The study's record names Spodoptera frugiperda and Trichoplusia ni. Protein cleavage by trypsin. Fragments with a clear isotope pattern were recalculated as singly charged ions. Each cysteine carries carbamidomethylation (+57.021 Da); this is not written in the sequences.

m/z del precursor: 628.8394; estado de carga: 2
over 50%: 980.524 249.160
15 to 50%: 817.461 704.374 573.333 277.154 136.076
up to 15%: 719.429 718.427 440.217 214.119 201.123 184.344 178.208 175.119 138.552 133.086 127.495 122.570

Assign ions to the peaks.
980.524 -> y8, 249.160 -> a2, 704.374 -> y6, 136.076 -> immonium Y, 817.461 -> y7, 573.333 -> y5, 277.154 -> b2, 175.119 -> y1, 440.217 -> b3

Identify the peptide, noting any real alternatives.
YIYLMGLLDR
Confidence: almost certain, 99%

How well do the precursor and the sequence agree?
m/z calculated: 628.8390. Resulting error: +0.6 ppm.

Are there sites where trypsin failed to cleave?
The peptide contains none.